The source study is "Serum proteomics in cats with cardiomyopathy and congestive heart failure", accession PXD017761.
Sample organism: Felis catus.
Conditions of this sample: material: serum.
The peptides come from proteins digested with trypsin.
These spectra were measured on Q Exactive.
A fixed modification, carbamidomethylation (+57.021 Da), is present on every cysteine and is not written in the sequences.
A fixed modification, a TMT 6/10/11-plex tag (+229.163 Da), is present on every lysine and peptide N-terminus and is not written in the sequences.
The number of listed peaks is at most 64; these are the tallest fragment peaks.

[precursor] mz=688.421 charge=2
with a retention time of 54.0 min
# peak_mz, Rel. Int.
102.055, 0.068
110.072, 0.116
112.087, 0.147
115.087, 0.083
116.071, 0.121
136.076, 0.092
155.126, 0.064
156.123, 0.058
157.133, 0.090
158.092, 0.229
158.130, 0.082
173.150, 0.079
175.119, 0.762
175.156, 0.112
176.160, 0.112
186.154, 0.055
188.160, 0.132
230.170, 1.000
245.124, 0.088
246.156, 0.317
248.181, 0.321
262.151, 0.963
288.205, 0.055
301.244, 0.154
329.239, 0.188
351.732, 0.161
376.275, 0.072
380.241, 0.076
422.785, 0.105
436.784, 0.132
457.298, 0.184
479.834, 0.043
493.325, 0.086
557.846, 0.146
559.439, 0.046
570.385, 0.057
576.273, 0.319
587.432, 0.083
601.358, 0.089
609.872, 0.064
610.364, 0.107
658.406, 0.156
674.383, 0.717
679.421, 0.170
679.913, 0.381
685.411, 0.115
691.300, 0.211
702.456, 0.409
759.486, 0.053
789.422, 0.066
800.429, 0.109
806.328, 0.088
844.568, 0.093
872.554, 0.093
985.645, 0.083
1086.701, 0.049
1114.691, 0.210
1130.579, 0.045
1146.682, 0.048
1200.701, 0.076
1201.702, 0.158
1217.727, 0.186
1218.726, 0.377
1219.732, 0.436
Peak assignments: {"102.055": "immonium E", "112.087": "immonium R-NH3", "158.092": "y1-NH3", "175.119": "y1", "230.170": "whole tag", "245.124": "y2-NH3", "262.151": "y2", "436.784": "b4++", "493.325": "b5++", "557.846": "b6++", "559.439": "a1", "587.432": "b1", "601.358": "b7++", "674.383": "y6", "679.421": "parent-H2O++", "679.913": "parent-NH3++", "702.456": "b2", "759.486": "b3", "789.422": "y7", "844.568": "a4", "872.554": "b4", "985.645": "b5", "1114.691": "b6", "1201.702": "b7"}
Best candidate: KDGILESR - 0.99
Molecular formula: C54[13C]8H108N14[15N]2O18
Theoretical neutral mass: 1374.8237 Da
Explained intensity: 54%
Backbone bonds with an ion: 7 of 7
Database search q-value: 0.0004
Protein match: Complement C3 (C3, A0ABI8ASK7)
Residues: 427-434
Observed mass: 1374.827 Da
Order not fixed by the main ion series: none